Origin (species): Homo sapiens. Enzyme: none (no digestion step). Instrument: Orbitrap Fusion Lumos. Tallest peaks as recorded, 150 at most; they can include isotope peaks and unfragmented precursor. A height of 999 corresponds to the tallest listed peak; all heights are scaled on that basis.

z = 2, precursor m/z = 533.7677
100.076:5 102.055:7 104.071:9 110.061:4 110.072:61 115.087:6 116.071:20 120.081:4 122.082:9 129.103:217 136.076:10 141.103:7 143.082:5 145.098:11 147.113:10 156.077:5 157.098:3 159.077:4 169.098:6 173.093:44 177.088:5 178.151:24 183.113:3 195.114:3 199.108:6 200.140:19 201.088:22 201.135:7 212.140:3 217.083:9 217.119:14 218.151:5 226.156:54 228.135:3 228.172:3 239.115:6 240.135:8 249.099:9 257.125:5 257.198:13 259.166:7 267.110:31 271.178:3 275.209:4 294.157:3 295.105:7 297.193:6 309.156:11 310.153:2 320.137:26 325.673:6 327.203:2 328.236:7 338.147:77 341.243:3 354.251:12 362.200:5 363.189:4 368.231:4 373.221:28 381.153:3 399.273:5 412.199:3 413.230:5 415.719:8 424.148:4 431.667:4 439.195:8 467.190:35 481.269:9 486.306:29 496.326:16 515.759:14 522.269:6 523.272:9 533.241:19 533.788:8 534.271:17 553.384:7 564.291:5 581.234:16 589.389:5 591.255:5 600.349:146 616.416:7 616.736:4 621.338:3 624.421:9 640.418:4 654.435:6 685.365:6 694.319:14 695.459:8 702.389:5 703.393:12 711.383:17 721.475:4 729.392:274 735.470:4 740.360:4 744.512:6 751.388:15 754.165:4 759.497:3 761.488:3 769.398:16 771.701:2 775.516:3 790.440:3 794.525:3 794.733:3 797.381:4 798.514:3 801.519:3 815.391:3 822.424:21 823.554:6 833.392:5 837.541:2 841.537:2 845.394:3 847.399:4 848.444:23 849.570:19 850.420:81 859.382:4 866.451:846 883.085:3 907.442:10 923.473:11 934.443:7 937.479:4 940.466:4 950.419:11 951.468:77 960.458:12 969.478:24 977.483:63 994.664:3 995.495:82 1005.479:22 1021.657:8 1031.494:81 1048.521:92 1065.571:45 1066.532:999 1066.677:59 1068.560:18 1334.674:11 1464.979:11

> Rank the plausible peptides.
AEHENLRTP 0.99

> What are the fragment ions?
{"102.055": "imm(E)", "110.072": "imm(H)", "116.071": "y1+", "173.093": "a2+", "199.108": "y2-H2O+", "200.140": "internal NL-CO", "201.088": "b2+", "217.119": "y2+", "228.135": "internal NL", "239.115": "internal EH-CO", "249.099": "internal EH-H2O", "267.110": "internal EH", "310.153": "a3+", "320.137": "b3-H2O+", "338.147": "b3+", "373.221": "y3+", "381.153": "internal HEN", "439.195": "a4+", "467.190": "b4+", "486.306": "y4+", "581.234": "b5+", "600.349": "y5+", "694.319": "b6+", "711.383": "y6-H2O+", "729.392": "y6+", "822.424": "a7+", "833.392": "b7-NH3+", "848.444": "y7-H2O+", "850.420": "b7+", "866.451": "y7+", "923.473": "a8+", "934.443": "b8-NH3+", "951.468": "b8+", "977.483": "y8-H2O+", "995.495": "y8+", "1066.532": "prec+"}

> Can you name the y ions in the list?
y1, y2, y3, y4, y5, y6, y7 and y8.